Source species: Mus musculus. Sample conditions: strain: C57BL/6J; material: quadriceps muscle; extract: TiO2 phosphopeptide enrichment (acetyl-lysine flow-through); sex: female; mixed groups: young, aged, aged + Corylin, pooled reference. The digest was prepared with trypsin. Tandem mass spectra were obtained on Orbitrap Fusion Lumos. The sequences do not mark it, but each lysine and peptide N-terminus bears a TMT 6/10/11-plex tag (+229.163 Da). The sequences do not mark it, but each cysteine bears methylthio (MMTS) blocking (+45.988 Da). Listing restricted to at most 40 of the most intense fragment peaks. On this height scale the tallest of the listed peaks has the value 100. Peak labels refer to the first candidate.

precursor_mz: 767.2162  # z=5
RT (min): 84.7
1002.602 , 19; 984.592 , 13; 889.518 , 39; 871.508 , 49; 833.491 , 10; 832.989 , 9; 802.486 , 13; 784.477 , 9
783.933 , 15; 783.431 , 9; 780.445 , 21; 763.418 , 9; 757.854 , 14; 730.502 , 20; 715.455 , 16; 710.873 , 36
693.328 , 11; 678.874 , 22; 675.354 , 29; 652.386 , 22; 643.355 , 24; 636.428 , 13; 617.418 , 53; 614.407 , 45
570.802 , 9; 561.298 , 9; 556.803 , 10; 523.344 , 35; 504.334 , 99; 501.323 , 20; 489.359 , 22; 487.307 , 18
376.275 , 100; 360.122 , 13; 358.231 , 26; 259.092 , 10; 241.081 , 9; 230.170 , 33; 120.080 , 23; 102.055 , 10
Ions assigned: 102.055: Imm-E; 120.080: Imm-F; 230.170: tag ion; 241.081: internal-EE-18; 259.092: internal-EE; 360.122: internal-PDM[+15.9949]; 376.275: y1; 487.307: y2-17; 501.323: b3; 504.334: y2; 614.407: b4; 617.418: y3; 715.455: b5; 730.502: y4; 784.477: b6-18; 802.486: b6; 871.508: b7-18; 889.518: b7; 984.592: b8-18; 1002.602: b8
Call: LTGLTSSIPDM[+15.9949]ILGHLFSQEELSGNSELIQK
ID confidence: very likely, 90%
Mods: oxidation on M11 | Error: +1.7 ppm | Matched intensity: 63% | Observed mass: 3831.045 Da | Order taken from the database: L1-G3, P9-E27